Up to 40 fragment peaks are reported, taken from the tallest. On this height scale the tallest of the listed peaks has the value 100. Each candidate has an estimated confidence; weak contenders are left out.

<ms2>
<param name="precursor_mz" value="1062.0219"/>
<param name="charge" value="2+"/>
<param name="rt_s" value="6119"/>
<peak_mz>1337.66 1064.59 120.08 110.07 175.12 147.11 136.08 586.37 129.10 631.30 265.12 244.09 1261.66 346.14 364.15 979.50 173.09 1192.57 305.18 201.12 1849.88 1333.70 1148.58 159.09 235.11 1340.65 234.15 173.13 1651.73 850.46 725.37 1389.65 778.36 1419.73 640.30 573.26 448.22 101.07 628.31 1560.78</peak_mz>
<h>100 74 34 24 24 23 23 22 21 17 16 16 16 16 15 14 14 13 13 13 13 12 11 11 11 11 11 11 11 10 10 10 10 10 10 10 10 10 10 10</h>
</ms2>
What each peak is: 101.07 = immonium Q; 129.10 = y1-H2O; 147.11 = y1; 173.13 = a2; 201.12 = b2; 234.15 = y2; 305.18 = y3; 573.26 = b5; 1148.58 = y11; 1261.66 = y12; 1419.73 = y14
Proposed peptides:
1. SLENEMSALNSTATQQIASK (good, 90%)
PTMs: none
Precursor error: +3.8 ppm
Backbone bonds with an ion: 8 of 19
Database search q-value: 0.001
Source protein: Sla2p (SLA2, A0A1D8PRF5)
Protein positions: 416-435
Organism: Candida albicans

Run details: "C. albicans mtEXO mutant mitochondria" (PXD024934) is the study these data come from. The biological source of the sample is Candida albicans. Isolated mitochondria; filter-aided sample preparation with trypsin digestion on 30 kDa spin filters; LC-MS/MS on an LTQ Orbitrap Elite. Experimental condition: material: isolated mitochondria; extract: FASP trypsin digest. Protein digestion was performed with trypsin. The spectra come from LTQ Orbitrap Elite, and fragmentation was by HCD.